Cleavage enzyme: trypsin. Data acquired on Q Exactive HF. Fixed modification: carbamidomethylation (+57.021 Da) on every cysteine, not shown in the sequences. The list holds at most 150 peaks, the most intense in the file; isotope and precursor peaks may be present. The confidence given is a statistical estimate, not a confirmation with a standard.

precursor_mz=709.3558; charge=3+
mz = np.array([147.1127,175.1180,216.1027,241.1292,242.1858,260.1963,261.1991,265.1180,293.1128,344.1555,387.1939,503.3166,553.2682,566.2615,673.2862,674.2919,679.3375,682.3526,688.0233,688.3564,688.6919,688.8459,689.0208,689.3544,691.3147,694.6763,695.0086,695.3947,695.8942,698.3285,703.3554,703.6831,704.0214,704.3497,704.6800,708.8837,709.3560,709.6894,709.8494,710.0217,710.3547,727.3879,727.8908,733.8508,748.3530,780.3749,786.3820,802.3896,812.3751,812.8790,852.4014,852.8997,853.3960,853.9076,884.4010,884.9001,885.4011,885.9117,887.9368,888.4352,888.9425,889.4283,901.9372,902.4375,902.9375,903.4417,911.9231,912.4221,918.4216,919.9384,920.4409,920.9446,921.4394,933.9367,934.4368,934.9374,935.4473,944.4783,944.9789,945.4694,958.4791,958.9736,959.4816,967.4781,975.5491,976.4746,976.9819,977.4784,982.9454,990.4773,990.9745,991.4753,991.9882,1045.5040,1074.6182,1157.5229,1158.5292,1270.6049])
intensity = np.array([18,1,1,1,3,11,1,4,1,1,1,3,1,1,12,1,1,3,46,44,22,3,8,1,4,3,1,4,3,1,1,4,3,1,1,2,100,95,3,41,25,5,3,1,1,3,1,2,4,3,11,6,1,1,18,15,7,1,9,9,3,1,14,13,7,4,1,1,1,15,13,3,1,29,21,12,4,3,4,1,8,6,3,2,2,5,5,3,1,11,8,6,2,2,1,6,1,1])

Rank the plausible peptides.
TREGNDLYREM[Oxidation]IESGVIK - 99%

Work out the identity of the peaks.
- 147.1127: y1 +K
- 260.1963: y2 +I
- 503.3166: y5 +SGV
- 727.3879: y12 2+
- 387.1939: b3 +TRE
- 673.2862: b6 +GND
- 786.3820: b7 +L
- 553.2682: b9 2+ +YR
- 691.3147: b11 2+ +EM[Oxidation]
- 812.3751: b13 2+ +IE
- 884.4010: b15 2+ +SG
- 933.9367: b16 2+ +V
- 990.4773: b17 2+ +I
- 242.1858: y2-H2O
- 695.3947: y12-CH4SO 2+
- 241.1292: b2-NH3
- 688.0233: parent-CH4SO 3+
- 703.3554: parent-H2O 3+
- 703.6831: parent-NH3 3+
- 709.3560: parent 3+
- 261.1991: y2 13C
- 674.2919: b6 13C
- 688.3564: parent-CH4SO 3+ 13C
- 688.6919: parent-CH4SO 3+ 13C2
- 689.0208: parent-CH4SO 3+ 13C3
- 695.8942: y12-CH4SO 2+ 13C
- 704.0214: parent-NH3 3+ 13C
- 704.3497: parent-NH3 3+ 13C2
- 704.6800: parent-NH3 3+ 13C3
- 709.6894: parent 3+ 13C
- 710.0217: parent 3+ 13C2
- 710.3547: parent 3+ 13C3
- 727.8908: y12 2+ 13C
- 812.8790: b13 2+ 13C
- 884.9001: b15 2+ 13C
- 885.4011: b15 2+ 13C2
- 934.4368: b16 2+ 13C
- 934.9374: b16 2+ 13C2
- 935.4473: b16 2+ 13C3
- 990.9745: b17 2+ 13C
- 991.4753: b17 2+ 13C2

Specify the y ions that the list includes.
y1, y2, y5 and y12.

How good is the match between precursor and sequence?
The calculated m/z is 709.3564, so the error is -0.8 ppm.